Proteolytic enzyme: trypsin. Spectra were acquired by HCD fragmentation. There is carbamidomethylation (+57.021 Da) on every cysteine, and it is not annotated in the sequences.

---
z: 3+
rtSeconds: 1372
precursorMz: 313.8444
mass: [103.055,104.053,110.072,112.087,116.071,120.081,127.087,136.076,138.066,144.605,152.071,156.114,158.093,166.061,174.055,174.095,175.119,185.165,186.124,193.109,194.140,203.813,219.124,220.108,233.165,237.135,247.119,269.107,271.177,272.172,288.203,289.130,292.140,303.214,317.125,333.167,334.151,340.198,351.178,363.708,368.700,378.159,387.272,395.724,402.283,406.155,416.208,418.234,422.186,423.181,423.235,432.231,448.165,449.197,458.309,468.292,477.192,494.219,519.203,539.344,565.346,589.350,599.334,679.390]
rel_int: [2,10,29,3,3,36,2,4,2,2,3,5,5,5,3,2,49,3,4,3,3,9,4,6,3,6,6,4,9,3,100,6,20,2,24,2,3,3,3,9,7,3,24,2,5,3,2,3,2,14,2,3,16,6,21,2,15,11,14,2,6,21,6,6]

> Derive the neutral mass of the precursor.
It is 938.511 Da, since (m/z − 1.00728) × 3 gives that value.

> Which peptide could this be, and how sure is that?
NVHMAVIR
Confidence in the match: almost certain
Other candidates: none in contention

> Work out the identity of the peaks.
175.119: y1; 288.203: y2; 144.605: y2++; 387.272: y3; 194.140: y3++; 458.309: y4; 589.350: y5; 363.708: y6++; 351.178: b3; 158.093: y1-NH3; 271.177: y2-NH3; 333.167: b3-H2O; 334.151: b3-NH3; 186.124: a2; 237.135: VH internal; 269.107: HM internal; 104.053: immonium M; 110.072: immonium H; 112.087: immonium R-NH3

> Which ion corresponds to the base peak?
The signal at m/z 288.203 corresponds to y2, namely the last 2 residues (IR), charge 1+.